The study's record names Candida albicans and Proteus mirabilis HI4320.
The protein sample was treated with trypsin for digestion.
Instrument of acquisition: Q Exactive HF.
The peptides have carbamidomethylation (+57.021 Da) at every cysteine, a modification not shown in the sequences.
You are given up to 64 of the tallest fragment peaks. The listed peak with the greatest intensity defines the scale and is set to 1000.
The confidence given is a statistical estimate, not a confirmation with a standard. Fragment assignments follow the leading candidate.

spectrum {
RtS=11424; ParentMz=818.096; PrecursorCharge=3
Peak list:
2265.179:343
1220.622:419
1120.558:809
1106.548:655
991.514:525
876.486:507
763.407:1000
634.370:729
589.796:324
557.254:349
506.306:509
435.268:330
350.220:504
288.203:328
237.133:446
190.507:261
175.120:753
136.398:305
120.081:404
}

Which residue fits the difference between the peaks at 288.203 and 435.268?
For a gap of 147.065, the match is phenylalanine (F), with residue mass 147.068.

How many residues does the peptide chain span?
Residue count: 21.

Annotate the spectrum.
175.120 y1 +R, 288.203 y2 +L, 435.268 y3 +F, 506.306 y4 +A, 634.370 y5 +Q, 1120.558 y9, 237.133 b2 +VH, 350.220 b3 +I, 763.407 b7, 876.486 b8 +I, 991.514 b9 +D, 1106.548 b10 +D, 120.081 immonium F

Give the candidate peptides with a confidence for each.
VHIGLENIDDLIEDLEQAFLR
ID confidence: confident

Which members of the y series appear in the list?
y1, y2, y3, y4, y5 and y9.

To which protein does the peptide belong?
Cystathionine beta-lyase (metC, B4F2Y6, Proteus mirabilis), residues 374 to 394.

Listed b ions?
b2, b3, b7, b8, b9 and b10.